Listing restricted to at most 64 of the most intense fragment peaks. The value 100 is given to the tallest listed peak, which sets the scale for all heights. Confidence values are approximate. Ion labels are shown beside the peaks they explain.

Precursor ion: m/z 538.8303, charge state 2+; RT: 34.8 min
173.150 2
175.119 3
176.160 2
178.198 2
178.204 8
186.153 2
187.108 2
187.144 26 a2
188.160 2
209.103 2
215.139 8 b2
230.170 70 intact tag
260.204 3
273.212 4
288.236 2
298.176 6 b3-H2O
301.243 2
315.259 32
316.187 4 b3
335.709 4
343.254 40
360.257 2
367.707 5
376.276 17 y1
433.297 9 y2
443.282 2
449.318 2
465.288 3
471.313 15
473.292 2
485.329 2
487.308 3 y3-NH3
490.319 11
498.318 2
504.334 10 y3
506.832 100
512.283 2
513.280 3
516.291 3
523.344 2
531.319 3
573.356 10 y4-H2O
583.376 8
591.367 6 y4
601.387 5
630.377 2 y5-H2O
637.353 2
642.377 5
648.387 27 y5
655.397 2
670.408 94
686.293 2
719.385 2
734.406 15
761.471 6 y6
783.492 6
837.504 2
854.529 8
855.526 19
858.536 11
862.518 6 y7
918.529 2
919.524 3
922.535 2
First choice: TLTIGSAGK(tmt)
Estimated probability: 50%
Could also be: TITIGSAGK(tmt) (prob. 50%)
Mass alone cannot separate the I and L versions.
Neutral mass: 1075.646 Da

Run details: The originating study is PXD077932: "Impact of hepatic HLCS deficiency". The sample analysed here came from Mus musculus. Conditions of this sample: run type: fraction series; material: liver; genotype: Hlcs floxed; time: 24 h fasted; tmt mix: eGFP-injected control and iCre-injected Hlcs liver knockout; fraction: 12. Proteins were proteolysed with trypsin. Mass spectrometer: Orbitrap Fusion Lumos. Fragmentation method: HCD.